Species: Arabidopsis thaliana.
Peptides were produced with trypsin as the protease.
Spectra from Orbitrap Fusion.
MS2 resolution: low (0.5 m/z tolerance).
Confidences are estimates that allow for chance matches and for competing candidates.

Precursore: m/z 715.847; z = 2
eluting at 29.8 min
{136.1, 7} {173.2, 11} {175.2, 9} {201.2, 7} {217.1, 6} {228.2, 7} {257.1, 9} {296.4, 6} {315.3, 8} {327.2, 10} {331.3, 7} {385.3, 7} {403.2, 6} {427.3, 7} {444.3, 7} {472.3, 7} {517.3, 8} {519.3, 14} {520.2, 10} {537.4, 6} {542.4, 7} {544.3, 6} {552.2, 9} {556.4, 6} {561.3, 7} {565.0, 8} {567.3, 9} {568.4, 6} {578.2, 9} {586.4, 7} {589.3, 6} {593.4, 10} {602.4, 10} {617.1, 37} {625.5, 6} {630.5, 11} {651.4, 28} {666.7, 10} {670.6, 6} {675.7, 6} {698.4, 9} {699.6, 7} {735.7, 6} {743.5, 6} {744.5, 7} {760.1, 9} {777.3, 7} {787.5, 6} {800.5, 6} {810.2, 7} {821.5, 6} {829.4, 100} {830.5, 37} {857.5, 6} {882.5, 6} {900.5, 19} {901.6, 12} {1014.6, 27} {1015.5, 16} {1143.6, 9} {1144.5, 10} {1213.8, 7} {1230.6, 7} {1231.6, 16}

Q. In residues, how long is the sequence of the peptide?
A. Peptide length = 14 residues.

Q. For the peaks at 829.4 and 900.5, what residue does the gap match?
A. With a residue mass of 71.0, alanine (A) matches the gap of 71.1.

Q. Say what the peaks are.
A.
175.2	y1 +R
519.3	y5
829.4	y8 +PNV
900.5	y9 +A
1014.6	y10 +N
1143.6	y11 +E
1230.6	y12 +S
201.2	b2 +SL
602.4	b6
444.3	y4-H2O
882.5	y9-H2O
173.2	a2
830.5	y8+i
901.6	y9+i
1015.5	y10+i

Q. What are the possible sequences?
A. SLSENAPNVGSAER - 0.99